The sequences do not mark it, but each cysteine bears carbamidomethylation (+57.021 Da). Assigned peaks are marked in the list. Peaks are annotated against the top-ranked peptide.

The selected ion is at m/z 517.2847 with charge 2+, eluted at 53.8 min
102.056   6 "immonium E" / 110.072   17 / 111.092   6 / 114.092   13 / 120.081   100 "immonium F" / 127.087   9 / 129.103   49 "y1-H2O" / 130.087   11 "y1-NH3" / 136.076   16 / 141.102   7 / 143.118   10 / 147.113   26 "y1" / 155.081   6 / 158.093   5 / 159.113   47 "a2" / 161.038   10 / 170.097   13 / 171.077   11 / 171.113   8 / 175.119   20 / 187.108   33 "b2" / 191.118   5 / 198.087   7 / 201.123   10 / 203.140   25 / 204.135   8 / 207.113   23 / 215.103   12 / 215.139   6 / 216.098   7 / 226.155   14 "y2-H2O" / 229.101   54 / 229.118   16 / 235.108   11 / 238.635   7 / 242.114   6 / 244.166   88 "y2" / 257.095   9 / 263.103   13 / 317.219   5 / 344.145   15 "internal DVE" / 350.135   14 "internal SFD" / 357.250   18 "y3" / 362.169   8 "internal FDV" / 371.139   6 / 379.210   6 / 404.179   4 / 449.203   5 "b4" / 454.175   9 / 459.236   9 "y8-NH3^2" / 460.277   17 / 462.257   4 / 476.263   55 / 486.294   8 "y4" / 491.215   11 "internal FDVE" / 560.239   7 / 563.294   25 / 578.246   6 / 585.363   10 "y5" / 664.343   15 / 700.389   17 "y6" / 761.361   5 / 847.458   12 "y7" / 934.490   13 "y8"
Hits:
* VSFDVELPK	firm
Modifications: none
Formula: C48H76N10O15
Precursor mass error: +5.5 ppm
Matched intensity: 49%
Source protein: Inter-alpha-trypsin inhibitor heavy chain H3 (ITIH3, F7AE68)
Location: 70-78
Species: Equus caballus
Order taken from the database: none

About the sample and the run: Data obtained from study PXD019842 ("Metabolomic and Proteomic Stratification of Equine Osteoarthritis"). The biological source of the sample is Equus caballus. The sample: material: synovial fluid; extract: ProteoMiner depleted. Protein cleavage by trypsin. Analysis was carried out on Q Exactive.